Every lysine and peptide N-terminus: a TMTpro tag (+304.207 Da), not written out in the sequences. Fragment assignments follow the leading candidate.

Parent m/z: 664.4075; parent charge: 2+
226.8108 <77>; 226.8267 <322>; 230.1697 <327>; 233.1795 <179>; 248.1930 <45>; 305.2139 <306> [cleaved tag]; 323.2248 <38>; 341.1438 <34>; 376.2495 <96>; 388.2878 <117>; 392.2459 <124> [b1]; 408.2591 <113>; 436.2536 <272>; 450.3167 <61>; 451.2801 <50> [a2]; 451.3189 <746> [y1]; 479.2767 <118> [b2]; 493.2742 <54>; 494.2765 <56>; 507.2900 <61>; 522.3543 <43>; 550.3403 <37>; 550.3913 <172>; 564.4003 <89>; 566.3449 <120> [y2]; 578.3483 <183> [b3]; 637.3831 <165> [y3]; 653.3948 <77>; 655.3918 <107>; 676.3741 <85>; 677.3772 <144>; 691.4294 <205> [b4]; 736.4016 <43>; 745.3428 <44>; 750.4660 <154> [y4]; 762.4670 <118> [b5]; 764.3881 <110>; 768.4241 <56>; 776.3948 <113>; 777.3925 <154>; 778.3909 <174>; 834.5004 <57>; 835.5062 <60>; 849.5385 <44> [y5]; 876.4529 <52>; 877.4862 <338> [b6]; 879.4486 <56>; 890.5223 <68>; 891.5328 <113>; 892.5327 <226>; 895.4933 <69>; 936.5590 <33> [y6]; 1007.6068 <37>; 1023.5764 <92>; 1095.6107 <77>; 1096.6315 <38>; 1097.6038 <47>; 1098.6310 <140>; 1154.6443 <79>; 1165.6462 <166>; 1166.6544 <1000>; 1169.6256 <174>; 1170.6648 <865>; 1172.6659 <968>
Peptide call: SSVLADK (99%)
Formula: C46[13C]14H104N10[15N]4O18
Calculated monoisotopic mass: 1326.8004 Da
Precursor mass error: +0.0 ppm
Explained intensity: 26%
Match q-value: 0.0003
Protein: Holliday junction branch migration complex subunit RuvB (ruvB, P61529)
Position in protein: 323-329
Organism: Bdellovibrio bacteriovorus
Further peaks fit a co-eluting peptide: SGIDMAK, charge 2, m/z 665.39; its peaks: 522.35 = y2 | 653.39 = y3 | 677.38 = b4 | 768.42 = y4 | 879.45 = b6

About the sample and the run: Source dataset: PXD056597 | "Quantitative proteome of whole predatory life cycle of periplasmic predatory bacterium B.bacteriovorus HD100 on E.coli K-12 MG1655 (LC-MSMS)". organism=Bdellovibrio bacteriovorus HD100. Experimental condition: strain: HD100 and K-12 MG1655; material: cell pellet; genotype: wild type; medium: Ca/HEPES buffer. The sample was digested using trypsin. MS instrument: Orbitrap Fusion Lumos.